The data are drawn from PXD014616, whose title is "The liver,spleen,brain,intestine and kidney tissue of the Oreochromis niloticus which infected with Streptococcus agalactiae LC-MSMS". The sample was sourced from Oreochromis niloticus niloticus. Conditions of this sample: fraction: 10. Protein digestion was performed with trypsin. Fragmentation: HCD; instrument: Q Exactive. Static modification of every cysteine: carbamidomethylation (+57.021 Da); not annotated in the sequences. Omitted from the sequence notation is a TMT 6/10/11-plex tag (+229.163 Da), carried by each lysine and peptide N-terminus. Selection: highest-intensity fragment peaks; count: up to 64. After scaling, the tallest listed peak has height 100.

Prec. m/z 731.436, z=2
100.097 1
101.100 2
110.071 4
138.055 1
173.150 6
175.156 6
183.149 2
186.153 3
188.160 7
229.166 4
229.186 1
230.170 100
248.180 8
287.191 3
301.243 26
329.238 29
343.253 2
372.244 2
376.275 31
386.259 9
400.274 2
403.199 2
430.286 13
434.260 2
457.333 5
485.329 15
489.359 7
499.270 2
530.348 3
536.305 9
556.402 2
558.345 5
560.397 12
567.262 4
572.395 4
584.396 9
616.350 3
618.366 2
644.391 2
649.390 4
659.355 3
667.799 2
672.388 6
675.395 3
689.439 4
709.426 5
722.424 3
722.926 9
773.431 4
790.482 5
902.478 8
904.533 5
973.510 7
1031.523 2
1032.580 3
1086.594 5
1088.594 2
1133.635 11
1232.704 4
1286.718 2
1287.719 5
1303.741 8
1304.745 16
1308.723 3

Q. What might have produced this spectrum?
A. VTQNTEALK, secure, 99%

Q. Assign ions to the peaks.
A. 230.170 whole tag, 301.243 a1, 329.238 b1, 376.275 y1, 430.286 b2, 489.359 y2, 530.348 a3, 558.345 b3, 560.397 y3, 644.391 a4, 672.388 b4, 689.439 y4, 722.424 p-H2O²⁺, 722.926 p-NH3²⁺, 773.431 b5, 790.482 y5, 902.478 b6, 904.533 y6, 973.510 b7, 1032.580 y7, 1086.594 b8, 1133.635 y8

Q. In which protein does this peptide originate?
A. Keratin 18a, tandem duplicate 1 (krt18a.1, I3JRH6), residues 303 to 311.

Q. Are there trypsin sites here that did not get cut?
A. It has none.

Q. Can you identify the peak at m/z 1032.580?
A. That's y7 at m/z 1032.580, in other words the last 7 residues (QNTEALK), charge 1+.

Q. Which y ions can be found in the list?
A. y1, y2, y3, y4, y5, y6, y7 and y8.